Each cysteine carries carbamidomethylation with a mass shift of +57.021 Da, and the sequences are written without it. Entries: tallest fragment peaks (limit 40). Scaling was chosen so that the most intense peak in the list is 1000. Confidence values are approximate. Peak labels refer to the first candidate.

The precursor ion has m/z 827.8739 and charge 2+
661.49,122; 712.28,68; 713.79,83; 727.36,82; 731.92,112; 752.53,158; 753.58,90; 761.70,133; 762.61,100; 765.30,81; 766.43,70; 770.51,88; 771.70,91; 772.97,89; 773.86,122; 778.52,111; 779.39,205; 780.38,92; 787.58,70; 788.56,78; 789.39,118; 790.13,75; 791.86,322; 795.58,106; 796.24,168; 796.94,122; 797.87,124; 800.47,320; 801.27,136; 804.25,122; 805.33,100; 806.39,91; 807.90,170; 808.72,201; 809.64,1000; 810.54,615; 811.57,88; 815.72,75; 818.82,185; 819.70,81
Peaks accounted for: no assignments
Candidate sequences: unassigned
Measured neutral mass: 1653.733 Da

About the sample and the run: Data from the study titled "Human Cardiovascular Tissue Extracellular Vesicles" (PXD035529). Conditions of this sample: organism: Homo sapiens; material: aortic valve tissue extracellular vesicles. The protease here was trypsin. Precursors were fragmented using CID; instrument: Orbitrap Fusion Lumos. Fragment masses are of low resolution, good to about 0.5 m/z.